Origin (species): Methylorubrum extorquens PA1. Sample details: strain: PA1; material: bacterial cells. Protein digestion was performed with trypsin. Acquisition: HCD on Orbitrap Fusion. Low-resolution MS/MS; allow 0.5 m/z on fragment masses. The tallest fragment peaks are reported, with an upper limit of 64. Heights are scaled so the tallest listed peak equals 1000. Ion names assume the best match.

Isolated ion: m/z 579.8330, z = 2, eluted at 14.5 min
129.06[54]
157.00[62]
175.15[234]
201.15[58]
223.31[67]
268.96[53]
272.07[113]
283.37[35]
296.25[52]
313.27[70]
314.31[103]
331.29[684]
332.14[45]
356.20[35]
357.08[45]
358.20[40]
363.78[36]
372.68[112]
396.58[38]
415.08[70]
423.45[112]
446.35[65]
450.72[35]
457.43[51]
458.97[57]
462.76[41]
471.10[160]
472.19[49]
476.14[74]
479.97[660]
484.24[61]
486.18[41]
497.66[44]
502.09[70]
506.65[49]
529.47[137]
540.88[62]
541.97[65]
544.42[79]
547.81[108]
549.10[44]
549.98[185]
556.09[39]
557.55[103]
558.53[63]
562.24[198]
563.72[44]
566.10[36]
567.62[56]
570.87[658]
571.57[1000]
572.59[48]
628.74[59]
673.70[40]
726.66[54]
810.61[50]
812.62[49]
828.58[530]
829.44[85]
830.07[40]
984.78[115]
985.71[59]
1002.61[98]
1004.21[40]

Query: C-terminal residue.
Arginine, written R.

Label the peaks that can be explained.
mz,ion
175.15,y1
331.29,y2
446.35,y3
372.68,y6(2+)
423.45,y7(2+)
479.97,y8(2+)
201.15,b2
314.31,b3
828.58,b8
984.78,b9
313.27,y2-H2O
726.66,y6-H2O
471.10,y8-H2O(2+)
296.25,b3-H2O
810.61,b8-H2O
557.55,y4-NH3 or a6
570.87,p-H2O(2+)
829.44,b8 isotope
985.71,b9 isotope

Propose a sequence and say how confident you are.
AELTGLKDRR (near certain, 99%)